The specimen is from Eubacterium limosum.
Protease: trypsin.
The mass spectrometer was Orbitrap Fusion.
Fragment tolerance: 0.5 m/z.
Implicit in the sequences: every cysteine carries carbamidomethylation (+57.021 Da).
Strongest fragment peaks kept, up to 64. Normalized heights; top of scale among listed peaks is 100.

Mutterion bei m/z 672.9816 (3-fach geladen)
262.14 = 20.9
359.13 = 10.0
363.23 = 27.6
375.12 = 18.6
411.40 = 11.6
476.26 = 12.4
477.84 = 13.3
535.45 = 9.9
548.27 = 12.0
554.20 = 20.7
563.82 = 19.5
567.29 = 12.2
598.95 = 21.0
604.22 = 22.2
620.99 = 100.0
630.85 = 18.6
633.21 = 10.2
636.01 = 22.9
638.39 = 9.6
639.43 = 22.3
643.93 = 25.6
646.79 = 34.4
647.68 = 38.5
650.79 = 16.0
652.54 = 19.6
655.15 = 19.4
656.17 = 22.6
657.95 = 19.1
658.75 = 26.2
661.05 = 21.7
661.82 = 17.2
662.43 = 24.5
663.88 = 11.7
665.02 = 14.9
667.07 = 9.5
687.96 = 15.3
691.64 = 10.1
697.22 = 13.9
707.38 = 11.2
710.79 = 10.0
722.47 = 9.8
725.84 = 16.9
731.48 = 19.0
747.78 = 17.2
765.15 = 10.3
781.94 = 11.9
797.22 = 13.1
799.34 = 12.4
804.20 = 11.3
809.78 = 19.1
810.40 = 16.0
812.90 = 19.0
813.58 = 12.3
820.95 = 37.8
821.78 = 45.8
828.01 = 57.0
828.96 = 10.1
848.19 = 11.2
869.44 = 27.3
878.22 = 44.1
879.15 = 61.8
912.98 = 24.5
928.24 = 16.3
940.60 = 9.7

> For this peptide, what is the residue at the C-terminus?
Arginine, written R.

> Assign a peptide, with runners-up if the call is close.
NFIQEVCGFTGCQITSR (almost certain)

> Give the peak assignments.
ion	m/z
b14++	828.01
y14++	821.78
y15++ or b15++	878.22
y3	363.23
y11++	643.93
b10++	598.95
y2 or b2	262.14
y10++	563.82
b6	731.48
b3	375.12
y4	476.26
b9++	548.27
b12++	707.38
y9++	535.45